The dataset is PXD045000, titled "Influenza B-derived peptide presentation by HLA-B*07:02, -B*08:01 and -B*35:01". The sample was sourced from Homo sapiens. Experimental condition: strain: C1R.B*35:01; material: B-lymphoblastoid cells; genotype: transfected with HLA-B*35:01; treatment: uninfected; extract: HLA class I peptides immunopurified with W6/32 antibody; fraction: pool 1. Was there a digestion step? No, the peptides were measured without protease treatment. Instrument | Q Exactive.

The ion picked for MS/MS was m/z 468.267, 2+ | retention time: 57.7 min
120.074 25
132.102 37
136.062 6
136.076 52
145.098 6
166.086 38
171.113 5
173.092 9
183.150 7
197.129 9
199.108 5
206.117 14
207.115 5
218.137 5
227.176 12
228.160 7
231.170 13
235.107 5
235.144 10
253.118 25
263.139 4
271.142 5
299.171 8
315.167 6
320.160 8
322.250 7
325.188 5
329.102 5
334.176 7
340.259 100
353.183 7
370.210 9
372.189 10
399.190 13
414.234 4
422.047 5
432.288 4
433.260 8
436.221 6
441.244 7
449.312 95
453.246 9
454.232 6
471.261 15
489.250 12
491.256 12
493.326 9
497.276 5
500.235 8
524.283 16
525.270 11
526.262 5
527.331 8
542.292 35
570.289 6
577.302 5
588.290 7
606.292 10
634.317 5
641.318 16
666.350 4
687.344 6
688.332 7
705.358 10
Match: TAAQVAYVL (secure)
Modifications: none
Calculated mass: 934.5124 Da
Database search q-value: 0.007
Source protein: ATP-binding cassette sub-family C member 4 (ABCC4, O15439)
Protein's organism: Homo sapiens
Stretches of unproven order: T1-A2, A3-Q4
Peak labels:
120.074 25 ?
132.102 37 y1
136.062 6 ?
136.076 52 immonium Y
145.098 6 a2
166.086 38 ?
171.113 5 ?
173.092 9 b2
183.150 7 ?
197.129 9 ?
199.108 5 ?
206.117 14 ?
207.115 5 ?
218.137 5 ?
227.176 12 ?
228.160 7 ?
231.170 13 y2
235.107 5 ?
235.144 10 ?
253.118 25 ?
263.139 4 ?
271.142 5 AAQ internal
299.171 8 AQV internal
315.167 6 ?
320.160 8 ?
322.250 7 ?
325.188 5 ?
329.102 5 ?
334.176 7 VAY internal
340.259 100 ?
353.183 7 ?
370.210 9 AAQV internal
372.189 10 b4
399.190 13 ?
414.234 4 ?
422.047 5 ?
432.288 4 ?
433.260 8 ?
436.221 6 ?
441.244 7 ?
449.312 95 ?
453.246 9 b5-H2O
454.232 6 b5-NH3
471.261 15 b5
489.250 12 ?
491.256 12 ?
493.326 9 ?
497.276 5 ?
500.235 8 ?
524.283 16 b6-H2O
525.270 11 b6-NH3
526.262 5 ?
527.331 8 ?
542.292 35 b6
570.289 6 ?
577.302 5 ?
588.290 7 ?
606.292 10 ?
634.317 5 ?
641.318 16 ?
666.350 4 ?
687.344 6 b7-H2O
688.332 7 b7-NH3
705.358 10 b7